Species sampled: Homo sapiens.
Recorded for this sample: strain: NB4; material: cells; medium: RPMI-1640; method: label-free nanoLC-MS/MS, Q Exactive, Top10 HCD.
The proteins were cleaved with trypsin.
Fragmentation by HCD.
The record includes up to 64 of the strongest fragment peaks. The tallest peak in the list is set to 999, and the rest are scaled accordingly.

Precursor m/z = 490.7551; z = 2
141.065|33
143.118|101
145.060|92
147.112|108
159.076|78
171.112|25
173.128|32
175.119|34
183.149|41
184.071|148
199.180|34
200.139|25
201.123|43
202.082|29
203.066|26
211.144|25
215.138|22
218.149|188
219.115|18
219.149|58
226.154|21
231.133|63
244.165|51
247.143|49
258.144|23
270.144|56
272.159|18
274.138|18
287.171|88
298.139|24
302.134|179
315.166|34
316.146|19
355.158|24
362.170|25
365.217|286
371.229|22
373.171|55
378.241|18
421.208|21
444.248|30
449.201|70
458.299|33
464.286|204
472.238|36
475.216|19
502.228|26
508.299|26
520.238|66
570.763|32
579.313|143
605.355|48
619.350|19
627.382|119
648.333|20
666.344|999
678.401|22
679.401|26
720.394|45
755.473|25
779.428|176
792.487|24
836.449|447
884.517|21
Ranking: {"[+43.0058]-TGISDVFAK": "high, 99%"}
Modifications: carbamylation on the N-terminus
Elemental formula: C43H69N11O15
Error: -1.8 ppm
Explained intensity: 74%
Protein: Nucleolin (NCL, P19338)
Position in protein: 325-333
Order not shown by the fragments: none
Fragment ions:
143.118 int(GI-CO)
145.060 b1
147.112 y1
171.112 int(GI)
184.071 b2-H2O
200.139 y2-H2O
201.123 y2-NH3
202.082 b2
203.066 int(SD)
218.149 y2
219.149 int(VF-CO)
247.143 int(VF)
258.144 int(GIS)
287.171 a3
302.134 int(SDV)
315.166 b3
362.170 int(DVF)
365.217 y3
373.171 int(GISD)
449.201 int(SDVF)
464.286 y4
579.313 y5
648.333 y6-H2O
666.344 y6
779.428 y7
836.449 y8